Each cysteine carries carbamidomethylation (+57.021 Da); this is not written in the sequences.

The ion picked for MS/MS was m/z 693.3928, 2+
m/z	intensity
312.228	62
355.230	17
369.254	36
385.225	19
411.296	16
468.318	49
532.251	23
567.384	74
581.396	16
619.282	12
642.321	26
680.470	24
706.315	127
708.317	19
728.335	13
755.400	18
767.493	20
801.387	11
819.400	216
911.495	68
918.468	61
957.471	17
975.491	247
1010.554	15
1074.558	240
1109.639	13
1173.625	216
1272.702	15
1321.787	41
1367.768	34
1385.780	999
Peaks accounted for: 532.251: y4 | 619.282: y5 +S | 706.315: y6 +S | 819.400: y7 +I | 918.468: y8 +V | 975.491: y9 +G | 1074.558: y10 +V | 1173.625: y11 +V | 1272.702: y12 +V | 312.228: b3 +IVV | 411.296: b4 +V | 468.318: b5 +G | 567.384: b6 +V | 680.470: b7 +I | 767.493: b8 +S | 642.321: y6-CH4SO | 755.400: y7-CH4SO | 801.387: y7-H2O | 911.495: y9-CH4SO | 957.471: y9-H2O | 1010.554: y10-CH4SO | 1385.780: parent | 355.230: int. VVVG
Interpretation: IVVVGVISSM(ox)HTK (confidence 0.99)
PTMs: oxidation on M10
Formula: C61H108N16O18S
Theoretical neutral mass: 1384.7748 Da
Precursor mass error: -2.7 ppm
Intensity explained: 93%
Cleavages seen: 9 of 12
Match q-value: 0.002
Organism: Mus musculus
Measured neutral mass: 1384.771 Da

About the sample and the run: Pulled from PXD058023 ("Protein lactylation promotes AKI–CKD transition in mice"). Source organism: Mus musculus. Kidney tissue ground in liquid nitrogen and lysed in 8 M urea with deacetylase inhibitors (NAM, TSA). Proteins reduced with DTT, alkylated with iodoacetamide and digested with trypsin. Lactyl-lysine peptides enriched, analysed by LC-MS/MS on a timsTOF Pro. Digestion of the proteins employed trypsin. Acquired on timsTOF Pro. Fragment m/z values are singly charged equivalents where a charge could be assigned, and as recorded otherwise.